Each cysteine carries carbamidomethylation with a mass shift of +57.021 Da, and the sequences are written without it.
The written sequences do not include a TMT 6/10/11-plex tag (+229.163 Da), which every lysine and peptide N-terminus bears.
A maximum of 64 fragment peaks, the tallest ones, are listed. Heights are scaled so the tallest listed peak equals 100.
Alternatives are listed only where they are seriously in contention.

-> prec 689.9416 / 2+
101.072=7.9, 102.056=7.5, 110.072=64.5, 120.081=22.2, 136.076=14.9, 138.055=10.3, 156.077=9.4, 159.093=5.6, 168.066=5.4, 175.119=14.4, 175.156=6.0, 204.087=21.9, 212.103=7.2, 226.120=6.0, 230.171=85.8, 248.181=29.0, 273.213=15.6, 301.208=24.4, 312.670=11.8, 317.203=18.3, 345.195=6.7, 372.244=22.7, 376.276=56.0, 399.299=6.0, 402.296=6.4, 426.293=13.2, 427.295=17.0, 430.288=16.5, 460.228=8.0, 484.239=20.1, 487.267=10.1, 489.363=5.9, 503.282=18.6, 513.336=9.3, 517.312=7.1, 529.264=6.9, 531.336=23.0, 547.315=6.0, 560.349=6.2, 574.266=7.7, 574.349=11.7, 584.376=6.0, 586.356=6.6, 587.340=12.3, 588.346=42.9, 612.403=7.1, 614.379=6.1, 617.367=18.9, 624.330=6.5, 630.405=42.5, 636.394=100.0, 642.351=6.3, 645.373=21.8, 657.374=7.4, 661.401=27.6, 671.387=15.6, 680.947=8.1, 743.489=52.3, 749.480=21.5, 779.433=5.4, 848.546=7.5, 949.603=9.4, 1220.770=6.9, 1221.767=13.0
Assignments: 376.28 [y1 +K], 636.39 [y3 +PY], 749.48 [y4 +I], 848.55 [y5 +V], 949.60 [y6 +T], 317.20 [b1 +S], 430.29 [b2 +L], 531.34 [b3 +T], 630.41 [b4 +V], 743.49 [b5 +I], 402.30 [a2], 427.30 [int(LTVI)], 136.08 [immonium Y], 230.17 [whole tag]
Candidates:
1) SLTVIPYK	almost certain
Modified residues: only the fixed ones
Monoisotopic mass: 1377.8637 Da
Intensity explained: 42%
Bond coverage: 6 of 7
Order not fixed by the main ion series: P6-Y7

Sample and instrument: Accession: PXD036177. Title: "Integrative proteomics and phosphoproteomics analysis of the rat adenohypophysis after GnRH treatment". organism=Rattus norvegicus. Sample details: material: adenohypophysis; multiplexed conditions: negative control and GnRH (gonadorelin) treated. Digestion enzyme: trypsin. Acquisition details: instrument Q Exactive HF, fragmentation HCD.